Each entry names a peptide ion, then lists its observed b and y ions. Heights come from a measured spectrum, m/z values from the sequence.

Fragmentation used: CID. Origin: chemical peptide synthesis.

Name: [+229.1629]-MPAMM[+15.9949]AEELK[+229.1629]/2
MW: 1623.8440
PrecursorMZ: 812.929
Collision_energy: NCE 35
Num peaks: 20
361.21 85 b_1
376.28 52 y_1
458.26 3 b_2
489.36 86 y_2
529.30 13 b_3
548.78 3 y_7(2+)
584.30 3 y_8(2+)
618.40 66 y_3
632.83 47 y_9(2+)
660.34 14 b_4
747.45 25 y_4
818.48 26 y_5
878.41 10 b_6
965.52 9 y_6
1007.46 27 b_7
1096.56 11 y_7
1136.50 42 b_8
1167.60 4 y_8
1249.58 81 b_9
1264.65 100 y_9

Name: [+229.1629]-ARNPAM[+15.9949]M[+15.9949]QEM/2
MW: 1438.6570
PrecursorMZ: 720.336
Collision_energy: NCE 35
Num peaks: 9
457.31 10 b_2
517.26 10 b_7(2+)
554.19 20 y_4
571.35 30 b_3
581.29 30 b_8(2+)
645.81 100 b_9(2+)
739.44 20 b_5
869.32 30 y_7
886.48 10 b_6

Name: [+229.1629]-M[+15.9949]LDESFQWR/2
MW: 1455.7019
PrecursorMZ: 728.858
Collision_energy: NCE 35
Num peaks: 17
361.20 4 y_2
377.21 7 b_1
426.70 2 y_6(2+)
489.26 4 y_3
490.29 6 b_2
540.76 3 y_8(2+)
605.32 54 b_3
636.33 3 y_4
723.36 18 y_5
734.36 3 b_4
821.39 6 b_5
852.40 100 y_6
967.43 10 y_7
968.46 11 b_6
1080.51 17 y_8
1096.52 15 b_7
1282.60 7 b_8

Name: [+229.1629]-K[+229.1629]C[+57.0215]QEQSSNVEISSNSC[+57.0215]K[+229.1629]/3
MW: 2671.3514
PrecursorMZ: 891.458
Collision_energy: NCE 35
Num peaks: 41
376.28 7 y_1
438.26 3 b_3(2+)
502.78 16 b_4(2+)
512.77 2 y_7(2+)
536.31 10 y_2
566.81 12 b_5(2+)
577.29 2 y_8(2+)
587.43 3 b_1
610.33 9 b_6(2+)
623.34 16 y_3
626.82 3 y_9(2+)
653.84 9 b_7(2+)
683.85 2 y_10(2+)
710.87 64 b_8(2+)
727.36 26 y_11(2+)
737.38 14 y_4
747.46 12 b_2
760.40 79 b_9(2+)
770.88 7 y_12(2+)
824.41 100 y_5
834.91 3 y_13(2+)
875.52 12 b_3
881.46 14 b_11(2+)
911.45 52 y_6
924.98 84 b_12(2+)
968.50 9 b_13(2+)
1004.56 3 b_4
1024.53 24 y_7
1025.52 29 b_14(2+)
1069.03 7 b_15(2+)
1132.62 3 b_5
1149.05 7 b_16(2+)
1153.57 31 y_8
1219.65 3 b_6
1252.64 7 y_9
1306.68 3 b_7
1366.68 3 y_10
1420.73 3 b_8
1453.72 3 y_11
1519.79 3 b_9
1540.75 2 y_12

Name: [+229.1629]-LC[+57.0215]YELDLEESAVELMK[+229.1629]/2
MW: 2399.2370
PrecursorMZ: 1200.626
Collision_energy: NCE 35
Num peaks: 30
343.25 4 b_1
376.28 12 y_1
503.28 13 b_2
507.32 13 y_2
620.40 21 y_3
632.84 2 y_9(2+)
666.35 9 b_3
749.44 23 y_4
795.39 39 b_4
848.51 14 y_5
867.96 3 y_13(2+)
908.47 20 b_5
919.55 11 y_6
1006.58 27 y_7
1023.50 100 b_6
1135.62 26 y_8
1136.59 43 b_7
1264.67 24 y_9
1265.63 37 b_8
1377.75 51 y_10
1394.67 19 b_9
1481.70 8 b_10
1492.78 19 y_11
1552.74 6 b_11
1605.86 14 y_12
1651.81 11 b_12
1734.90 7 y_13
1780.85 12 b_13
1893.94 6 b_14
1897.97 4 y_14

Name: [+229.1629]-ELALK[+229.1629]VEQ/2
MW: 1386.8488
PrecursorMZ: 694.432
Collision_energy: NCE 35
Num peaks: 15
359.21 15 b_1
472.30 12 b_2
507.34 45 b_5(2+)
515.33 3 y_7(2+)
543.33 19 b_3
556.88 30 b_6(2+)
621.40 100 b_7(2+)
656.42 10 b_4
732.45 12 y_4
845.53 12 y_5
916.57 14 y_6
1013.68 3 b_5
1029.65 13 y_7
1112.74 1 b_6
1241.79 1 b_7

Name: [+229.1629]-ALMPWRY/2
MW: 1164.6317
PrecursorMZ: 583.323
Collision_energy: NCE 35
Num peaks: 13
182.08 1 y_1
301.21 40 b_1
338.18 3 y_2
414.29 57 b_2
433.22 1 y_6(2+)
492.79 82 b_6(2+)
524.26 4 y_3
545.33 100 b_3
621.31 29 y_4
642.38 5 b_4
752.35 32 y_5
828.46 27 b_5
865.44 37 y_6

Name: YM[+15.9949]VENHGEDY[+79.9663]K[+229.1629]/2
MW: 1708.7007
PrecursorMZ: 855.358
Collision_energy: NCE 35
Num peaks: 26
311.11 8 b_2
376.28 15 y_1
410.17 6 b_3
424.17 1 b_7(2+)
529.23 20 y_6(2+)
539.22 22 b_4
546.21 5 b_9(2+)
586.25 29 y_7(2+)
619.31 100 y_2
650.77 5 y_8(2+)
653.26 9 b_5
667.72 2 b_10(2+)
700.31 69 y_9(2+)
734.33 35 y_3
773.83 10 y_10(2+)
790.32 38 b_6
847.34 68 b_7
863.37 2 y_4
920.40 85 y_5
976.38 10 b_8
1057.46 37 y_6
1091.41 44 b_9
1171.50 29 y_7
1300.54 3 y_8
1334.44 7 b_10
1399.61 3 y_9

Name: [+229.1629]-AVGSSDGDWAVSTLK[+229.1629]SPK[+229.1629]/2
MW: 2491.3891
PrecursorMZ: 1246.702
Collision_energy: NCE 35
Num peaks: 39
376.28 6 y_1
400.28 5 b_2
457.30 4 b_3
473.33 28 y_2
544.33 5 b_4
560.36 15 y_3
631.36 6 b_5
694.95 2 y_9(2+)
746.39 63 b_6
803.41 1 b_7
845.50 1 y_11(2+)
874.01 53 y_12(2+)
917.62 25 y_4
918.44 100 b_8
931.52 3 y_13(2+)
967.03 13 b_15(2+)
975.04 2 y_14(2+)
1010.54 10 b_16(2+)
1018.56 3 y_15(2+)
1030.70 12 y_5
1047.07 14 y_16(2+)
1059.07 5 b_17(2+)
1096.60 20 y_17(2+)
1104.52 16 b_9
1131.75 13 y_6
1175.55 26 b_10
1218.78 49 y_7
1274.62 34 b_11
1317.85 17 y_8
1361.65 5 b_12
1388.89 13 y_9
1462.70 5 b_13
1574.97 85 y_10
1575.79 70 b_14
1689.99 3 y_11
1747.02 65 y_12
1862.04 4 y_13
1933.04 23 b_15
1949.07 4 y_14

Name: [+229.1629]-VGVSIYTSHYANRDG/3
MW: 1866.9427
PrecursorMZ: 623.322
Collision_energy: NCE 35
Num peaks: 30
231.11 2 y_4(2+)
329.24 8 b_1
347.17 2 y_3
348.16 3 y_6(2+)
386.26 3 b_2
416.69 25 y_7(2+)
460.20 20 y_8(2+)
461.21 21 y_4
485.33 15 b_3
510.73 23 y_9(2+)
532.25 68 y_5
572.36 48 b_4
587.33 49 b_9(2+)
592.26 78 y_10(2+)
648.80 8 y_11(2+)
668.86 30 b_10(2+)
685.44 71 b_5
692.32 6 y_12(2+)
695.31 100 y_6
704.38 18 b_11(2+)
761.40 17 b_12(2+)
770.36 14 y_14(2+)
832.37 47 y_7
839.45 3 b_13(2+)
848.51 48 b_6
919.40 24 y_8
949.56 19 b_7
1020.45 20 y_9
1036.59 28 b_8
1183.51 4 y_10